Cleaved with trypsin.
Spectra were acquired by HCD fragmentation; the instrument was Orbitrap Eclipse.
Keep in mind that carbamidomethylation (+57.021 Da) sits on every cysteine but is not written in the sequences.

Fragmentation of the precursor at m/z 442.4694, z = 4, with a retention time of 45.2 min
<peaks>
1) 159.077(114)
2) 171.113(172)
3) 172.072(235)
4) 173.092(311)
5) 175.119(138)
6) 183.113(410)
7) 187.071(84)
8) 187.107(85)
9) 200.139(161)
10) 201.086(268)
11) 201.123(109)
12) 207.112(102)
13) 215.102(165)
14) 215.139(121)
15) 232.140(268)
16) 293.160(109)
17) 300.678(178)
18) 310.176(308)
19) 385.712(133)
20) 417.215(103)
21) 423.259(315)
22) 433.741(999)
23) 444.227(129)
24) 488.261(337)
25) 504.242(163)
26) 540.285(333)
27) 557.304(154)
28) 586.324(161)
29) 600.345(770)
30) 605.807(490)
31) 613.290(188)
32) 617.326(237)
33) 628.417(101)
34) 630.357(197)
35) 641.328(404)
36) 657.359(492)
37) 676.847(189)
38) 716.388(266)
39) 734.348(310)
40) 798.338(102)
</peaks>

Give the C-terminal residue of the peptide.
Arginine (R).

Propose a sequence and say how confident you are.
1. AEVDAAMAARPHSIDGR | almost certain

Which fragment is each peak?
175.119 → y1
232.140 → y2
540.285 → y10++
605.807 → y11++
641.328 → y12++
676.847 → y13++
734.348 → y14++
201.086 → b2
173.092 → a2

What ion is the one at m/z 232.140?
For m/z 232.140, the assignment is y2: the last 2 residues (GR), charge 1+.

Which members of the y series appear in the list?
y1, y2, y10, y11, y12, y13 and y14.

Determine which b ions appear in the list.
b2.